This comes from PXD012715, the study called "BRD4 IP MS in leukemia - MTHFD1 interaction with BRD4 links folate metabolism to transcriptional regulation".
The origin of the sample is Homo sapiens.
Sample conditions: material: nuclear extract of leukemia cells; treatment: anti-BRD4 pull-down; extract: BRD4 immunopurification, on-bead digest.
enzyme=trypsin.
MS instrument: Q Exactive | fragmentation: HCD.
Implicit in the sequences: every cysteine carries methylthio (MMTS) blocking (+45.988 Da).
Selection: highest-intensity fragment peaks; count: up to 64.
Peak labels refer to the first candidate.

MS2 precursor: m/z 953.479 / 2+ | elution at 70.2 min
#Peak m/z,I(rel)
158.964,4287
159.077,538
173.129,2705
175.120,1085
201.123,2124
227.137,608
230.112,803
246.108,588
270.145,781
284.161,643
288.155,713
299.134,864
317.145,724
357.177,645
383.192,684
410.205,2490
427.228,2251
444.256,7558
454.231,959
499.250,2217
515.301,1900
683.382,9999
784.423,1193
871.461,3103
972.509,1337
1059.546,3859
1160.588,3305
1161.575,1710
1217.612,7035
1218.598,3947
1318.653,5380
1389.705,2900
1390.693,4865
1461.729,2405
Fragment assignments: y1 175.120 | y4 444.256 | y7 683.382 | y8 784.423 | y9 871.461 | y10 972.509 | y11 1059.546 | y12 1160.588 | y13 1217.612 | y14 1318.653 | y15 1389.705 | b2 201.123 | b3 288.155 | y4-NH3 427.228 | b3-H2O 270.145 | b4-H2O 357.177 | b6-H2O 499.250 | a2 173.129 | int SA 159.077 | int SAA 230.112 | int SSA 246.108 | int SSAA 317.145
Hits:
- SLSSAAATGTSTSTPAAPTAR - 99%
PTMs: none; Molecular formula: C77H132N24O32; Monoisotopic mass: 1904.9439 Da; Intensity explained: 71%; Backbone bonds with an ion: 13 of 20; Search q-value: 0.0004; Source protein: Ribosomal L1 domain-containing protein 1 (RSL1D1, O76021)